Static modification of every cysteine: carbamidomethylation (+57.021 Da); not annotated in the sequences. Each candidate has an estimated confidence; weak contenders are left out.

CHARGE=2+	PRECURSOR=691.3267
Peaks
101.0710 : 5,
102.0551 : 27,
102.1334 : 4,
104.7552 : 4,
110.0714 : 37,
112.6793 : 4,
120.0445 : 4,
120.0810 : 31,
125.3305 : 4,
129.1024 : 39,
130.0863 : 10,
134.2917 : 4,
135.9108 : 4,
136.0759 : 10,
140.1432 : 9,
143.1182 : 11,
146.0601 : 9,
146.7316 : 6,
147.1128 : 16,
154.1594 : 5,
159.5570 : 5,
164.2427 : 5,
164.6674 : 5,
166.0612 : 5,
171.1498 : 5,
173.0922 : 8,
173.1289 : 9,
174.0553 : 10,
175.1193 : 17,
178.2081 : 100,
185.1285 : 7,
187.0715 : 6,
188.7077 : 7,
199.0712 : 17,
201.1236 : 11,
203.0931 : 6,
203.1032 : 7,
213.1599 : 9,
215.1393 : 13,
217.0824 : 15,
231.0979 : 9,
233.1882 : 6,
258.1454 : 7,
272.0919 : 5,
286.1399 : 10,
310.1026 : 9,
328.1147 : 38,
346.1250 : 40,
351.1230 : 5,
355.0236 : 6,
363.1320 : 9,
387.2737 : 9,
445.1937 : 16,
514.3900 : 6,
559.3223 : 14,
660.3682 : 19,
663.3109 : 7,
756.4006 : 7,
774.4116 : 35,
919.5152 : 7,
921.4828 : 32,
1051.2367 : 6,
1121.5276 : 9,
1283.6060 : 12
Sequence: LVNVS(ph)FNFFSK 65% / LVNVSFNFFS(ph)K 25%
These differ only in where the modification sits.
Observed mass: 1380.639 Da
Peak labels, assuming the first: y1 +K at 147.11, b2 +LV at 213.16, y1-H2O at 129.10, y1-NH3 at 130.09, b7-H3PO4 at 756.40, imm F at 120.08

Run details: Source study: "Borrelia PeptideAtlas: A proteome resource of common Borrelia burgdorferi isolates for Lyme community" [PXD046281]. The material is from Borreliella burgdorferi. The sample: run type: fraction series; strain: B31-5A4; extract: total proteome, high pH reversed-phase fractionation; fraction: fraction 14.